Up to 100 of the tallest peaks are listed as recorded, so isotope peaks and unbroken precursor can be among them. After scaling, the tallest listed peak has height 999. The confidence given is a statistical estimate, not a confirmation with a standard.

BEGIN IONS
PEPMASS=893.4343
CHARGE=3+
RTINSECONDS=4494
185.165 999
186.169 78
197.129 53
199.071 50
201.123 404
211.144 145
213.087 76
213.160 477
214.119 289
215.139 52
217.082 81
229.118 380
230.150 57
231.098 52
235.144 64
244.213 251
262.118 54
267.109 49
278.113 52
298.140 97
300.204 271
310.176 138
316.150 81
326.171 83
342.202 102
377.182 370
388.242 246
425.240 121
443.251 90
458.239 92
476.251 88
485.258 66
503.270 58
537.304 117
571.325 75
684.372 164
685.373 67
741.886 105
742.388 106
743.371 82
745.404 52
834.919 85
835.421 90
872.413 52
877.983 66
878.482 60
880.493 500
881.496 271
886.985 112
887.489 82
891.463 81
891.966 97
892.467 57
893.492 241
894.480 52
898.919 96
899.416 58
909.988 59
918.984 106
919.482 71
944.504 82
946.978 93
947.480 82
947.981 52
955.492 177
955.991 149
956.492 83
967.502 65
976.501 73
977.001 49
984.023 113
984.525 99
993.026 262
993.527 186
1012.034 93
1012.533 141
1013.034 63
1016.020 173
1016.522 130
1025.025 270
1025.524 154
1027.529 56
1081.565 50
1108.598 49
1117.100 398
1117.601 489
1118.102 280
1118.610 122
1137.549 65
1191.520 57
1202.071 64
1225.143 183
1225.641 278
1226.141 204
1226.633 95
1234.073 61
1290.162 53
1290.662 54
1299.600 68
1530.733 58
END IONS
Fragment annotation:
y2	310.176
y4	537.304
y5	684.372
y7	880.493
y8	1027.529
b2	213.160
b3	342.202
b4	443.251
y13-CH4SO	1530.733
b4-H2O	425.240
a2	185.165
int PVFN	458.239
int PVFNL	571.325
a2 isotope	186.169
y5 isotope	685.373
y7 isotope	881.496
Proposed sequence: IVETIYVHEFGDM(ox)TM(ox)PVFNLYK
Confidence: secure
Modifications: oxidation on M13 and oxidation on M15; Molecular formula: C124H184N26O36S2; Matched intensity: 25%; Cleavages seen: 8 of 21; Species: Entamoeba histolytica; Precursor neutral mass: 2677.281 Da; Stretches of unproven order: I1-V2, I5-T14, P16-V17, N19-L20, Y21-K22

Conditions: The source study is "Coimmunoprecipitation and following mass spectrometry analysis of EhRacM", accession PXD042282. The sample originates from Entamoeba histolytica HM-1:IMSS. Conditions of this sample: strain: HM-1:IMSS; material: trophozoites; genotype: empty vector (pEhEx-HA mock); treatment: DSP crosslinking; medium: BIS medium; extract: anti-HA co-immunoprecipitation eluate. Proteins were subjected to digestion with trypsin. The instrument used was Orbitrap Fusion Lumos.